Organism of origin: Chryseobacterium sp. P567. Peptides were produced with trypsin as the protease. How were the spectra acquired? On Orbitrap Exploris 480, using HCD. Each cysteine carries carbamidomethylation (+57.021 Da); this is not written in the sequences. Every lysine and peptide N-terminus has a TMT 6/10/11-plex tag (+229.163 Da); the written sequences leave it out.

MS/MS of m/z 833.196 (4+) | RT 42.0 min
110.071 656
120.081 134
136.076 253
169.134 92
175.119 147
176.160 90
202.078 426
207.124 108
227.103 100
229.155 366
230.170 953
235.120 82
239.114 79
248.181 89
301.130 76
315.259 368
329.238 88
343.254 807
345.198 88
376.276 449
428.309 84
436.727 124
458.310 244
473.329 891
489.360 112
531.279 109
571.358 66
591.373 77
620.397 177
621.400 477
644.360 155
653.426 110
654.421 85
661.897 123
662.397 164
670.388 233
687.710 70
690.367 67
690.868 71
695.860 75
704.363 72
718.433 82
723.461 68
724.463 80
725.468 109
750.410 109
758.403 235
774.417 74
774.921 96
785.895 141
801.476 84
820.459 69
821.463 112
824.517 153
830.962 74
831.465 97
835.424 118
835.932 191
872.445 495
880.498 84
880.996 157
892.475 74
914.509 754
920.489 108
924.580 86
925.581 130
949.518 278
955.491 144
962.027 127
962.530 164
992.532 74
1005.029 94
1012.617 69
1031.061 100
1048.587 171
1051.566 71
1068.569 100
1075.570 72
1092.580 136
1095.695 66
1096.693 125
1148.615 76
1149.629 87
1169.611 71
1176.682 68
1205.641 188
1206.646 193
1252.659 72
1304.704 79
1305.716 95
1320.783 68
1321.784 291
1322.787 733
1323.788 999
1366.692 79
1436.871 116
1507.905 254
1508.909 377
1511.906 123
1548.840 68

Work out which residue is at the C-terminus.
R (arginine).

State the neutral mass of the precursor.
M = (m/z − 1.00728) × 4 = 3328.755 Da.

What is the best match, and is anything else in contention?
{"DWINNPVTTHYVIGSVVGPHPFPDLVAR": "very high, 99%"}

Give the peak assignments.
175.119	y1
458.310	y4
670.388	y6
914.509	y8
1051.566	y9
1148.615	y10
1205.641	y11
1304.704	y12
774.417	y15^2
830.962	y16^2
880.498	y17^2
962.027	y18^2
345.198	b1
531.279	b2
644.360	b3
758.403	b4
872.445	b5
1068.569	b7
1169.611	b8
704.363	b10^2
785.895	b11^2
835.424	b12^2
920.489	b14^2
1252.659	b9-H2O
695.860	b10-NH3^2
955.491	b15-NH3^2
1005.029	b16-NH3^2
110.071	immonium H
120.081	immonium F
136.076	immonium Y
230.170	tag ion
774.921	y15^2 13C
831.465	y16^2 13C
835.932	b12^2 13C
880.996	y17^2 13C
962.530	y18^2 13C
1149.629	y10 13C
1206.646	y11 13C
1305.716	y12 13C

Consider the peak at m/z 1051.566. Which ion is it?
The identity of the m/z 1051.566 peak is y9: the last 9 residues (HPFPDLVAR), charge 1+.

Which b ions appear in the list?
b1, b2, b3, b4, b5, b7, b8, b10, b11, b12 and b14.